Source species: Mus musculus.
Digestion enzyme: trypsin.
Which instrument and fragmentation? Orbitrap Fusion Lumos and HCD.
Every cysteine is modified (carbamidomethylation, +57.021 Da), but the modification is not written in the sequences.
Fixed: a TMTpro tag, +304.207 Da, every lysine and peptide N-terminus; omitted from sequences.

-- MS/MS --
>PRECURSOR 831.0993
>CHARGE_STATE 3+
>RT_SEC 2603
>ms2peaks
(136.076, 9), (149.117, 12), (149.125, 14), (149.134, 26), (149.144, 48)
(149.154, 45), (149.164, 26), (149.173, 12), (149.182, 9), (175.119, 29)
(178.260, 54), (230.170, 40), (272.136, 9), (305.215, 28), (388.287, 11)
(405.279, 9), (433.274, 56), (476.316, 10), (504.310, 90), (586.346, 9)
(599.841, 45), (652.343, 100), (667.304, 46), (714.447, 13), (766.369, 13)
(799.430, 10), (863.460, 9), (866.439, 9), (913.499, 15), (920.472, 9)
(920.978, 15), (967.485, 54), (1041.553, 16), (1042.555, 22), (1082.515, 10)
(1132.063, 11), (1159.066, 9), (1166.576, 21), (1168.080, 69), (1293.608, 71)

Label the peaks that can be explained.
136.076 is immonium Y, 175.119 is y1, 272.136 is y2-NH3, 305.215 is intact tag, 599.841 is b5 2+, 652.343 is y5, 667.304 is b3, 766.369 is b4, 863.460 is y12 2+, 866.439 is y7, 920.472 is b11 2+, 920.978 is b11 2+ iso1, 967.485 is y8, 1082.515 is y9, 1293.608 is y11

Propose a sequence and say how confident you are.
SCDVKPNDTVDSLYNR
Reliability: secure, 99%